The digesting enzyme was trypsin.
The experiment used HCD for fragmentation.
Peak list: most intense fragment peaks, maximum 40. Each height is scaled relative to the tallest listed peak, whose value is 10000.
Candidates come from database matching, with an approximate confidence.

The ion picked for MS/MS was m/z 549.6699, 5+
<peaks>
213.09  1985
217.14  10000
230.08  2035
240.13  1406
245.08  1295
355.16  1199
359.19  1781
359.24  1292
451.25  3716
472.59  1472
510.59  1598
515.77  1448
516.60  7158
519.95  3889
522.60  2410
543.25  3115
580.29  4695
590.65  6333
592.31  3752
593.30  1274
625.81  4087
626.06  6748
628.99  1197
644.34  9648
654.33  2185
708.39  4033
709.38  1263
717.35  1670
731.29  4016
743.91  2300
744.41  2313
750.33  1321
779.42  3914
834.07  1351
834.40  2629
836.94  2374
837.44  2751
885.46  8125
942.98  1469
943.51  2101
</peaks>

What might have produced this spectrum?
  MLGGDEEKDPDAAKKEEERQEALR, probability 0.99

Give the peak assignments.
213.09,int DP
217.14,a2
230.08,int GGD
245.08,int DE
355.16,int PDAA
359.24,y3
451.25,y7(2+)
472.59,y11(3+)
515.77,y8(2+)
519.95,y13(3+)
543.25,int EERQ
580.29,y9(2+)
590.65,y15(3+)
628.99,y16(3+)
644.34,y10(2+)
708.39,y11(2+)
743.91,y12(2+)
744.41,y12(2+) iso1
779.42,y13(2+)
834.07,y22(3+)
836.94,y14(2+)
837.44,y14(2+) iso1
885.46,y15(2+)
942.98,y16(2+)

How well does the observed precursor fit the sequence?
A theoretical m/z of 549.6689 puts the error at +1.8 ppm.